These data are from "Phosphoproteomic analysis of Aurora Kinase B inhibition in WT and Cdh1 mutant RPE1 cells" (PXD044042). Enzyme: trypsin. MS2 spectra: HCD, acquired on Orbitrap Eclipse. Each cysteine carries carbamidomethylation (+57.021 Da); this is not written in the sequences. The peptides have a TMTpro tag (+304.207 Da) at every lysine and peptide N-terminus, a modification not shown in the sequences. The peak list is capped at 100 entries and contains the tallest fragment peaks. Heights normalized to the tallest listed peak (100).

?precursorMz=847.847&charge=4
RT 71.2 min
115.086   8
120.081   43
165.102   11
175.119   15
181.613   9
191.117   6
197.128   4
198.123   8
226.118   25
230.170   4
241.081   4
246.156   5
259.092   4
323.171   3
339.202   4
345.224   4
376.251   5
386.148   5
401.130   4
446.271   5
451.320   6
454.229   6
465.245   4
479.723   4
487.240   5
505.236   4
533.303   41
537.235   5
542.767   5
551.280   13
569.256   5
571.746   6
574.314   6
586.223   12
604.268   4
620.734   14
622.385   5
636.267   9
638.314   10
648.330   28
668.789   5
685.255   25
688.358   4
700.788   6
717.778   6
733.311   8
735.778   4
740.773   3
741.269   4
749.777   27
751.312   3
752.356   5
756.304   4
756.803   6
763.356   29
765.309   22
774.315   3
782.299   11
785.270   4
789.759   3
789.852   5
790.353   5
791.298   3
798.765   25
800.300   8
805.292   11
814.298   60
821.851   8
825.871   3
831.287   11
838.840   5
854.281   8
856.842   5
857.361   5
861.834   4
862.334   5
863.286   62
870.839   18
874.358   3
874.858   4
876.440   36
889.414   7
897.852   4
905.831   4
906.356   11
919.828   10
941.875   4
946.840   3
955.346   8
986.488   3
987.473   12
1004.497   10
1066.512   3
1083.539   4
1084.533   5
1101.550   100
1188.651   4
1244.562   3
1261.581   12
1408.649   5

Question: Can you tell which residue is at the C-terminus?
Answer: That is arginine (R).

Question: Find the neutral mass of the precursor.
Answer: 3387.359 Da, calculated as (m/z − 1.00728) × 4.

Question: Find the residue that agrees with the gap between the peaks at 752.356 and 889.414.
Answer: A residue mass of 137.059, that of histidine (H), matches the observed gap of 137.058.

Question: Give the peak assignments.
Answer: y1 +R (175.119), y2 +A (246.156), y3 +V (345.224), y4 +T (446.271), y5 +S (533.303), y6 +D (648.330), y7 +D (763.356), y8 +L (876.440), y9 +Q (1004.497), y10 +P (1101.550), y10²⁺ (551.280), y11 +C (1261.581), y12 +F (1408.649), b1 +A (376.251), b3 +M(+15.99)D (638.314), b4 +N (752.356), b5 +H (889.414), b7²⁺ +S(+79.97)D (586.223), b10²⁺ +S(+79.97)EE (798.765), b11²⁺ +E (863.286), b12²⁺ +L (919.828), b13²⁺ +A (955.346), y9-H2O (986.488), y9-NH3 (987.473), y10-H2O (1083.539), y10-NH3 (1084.533), y10-NH3²⁺ (542.767), y11-NH3 (1244.562), b3-CH4SO (574.314), b4-CH4SO (688.358), b6-H3PO4²⁺ (479.723), b7-H3PO4²⁺ (537.235), b8-H3PO4²⁺ (620.734), b9-H3PO4²⁺ (685.255), b10-H3PO4²⁺ (749.777), b10-H2O²⁺ (789.759), b11-H3PO4²⁺ (814.298), b11-H2O²⁺ (854.281), b12-H3PO4²⁺ (870.839), b13-H3PO4²⁺ (906.356), b13-NH3²⁺ (946.840), b14-H3PO4²⁺ (941.875), int(PQ-CO) (198.123), int(PQ) (226.118), int(EE-H2O) (241.081), int(EE) (259.092), int(PQL) (339.202), int(CPQ) (386.148), int(PQLD) (454.229), int(PQLDD) (569.256), imm F (120.081)

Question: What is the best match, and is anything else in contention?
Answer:
1. AM(+15.99)DNHS(+79.97)DS(+79.97)EEELAAFCPQLDDSTVAR (99%)

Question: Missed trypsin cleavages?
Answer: There are none.

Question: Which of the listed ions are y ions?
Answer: y1, y2, y3, y4, y5, y6, y7, y8, y9, y10, y11 and y12.

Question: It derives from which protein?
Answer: Reticulophagy regulator 3 (RETREG3, Q86VR2), residues 253 to 278.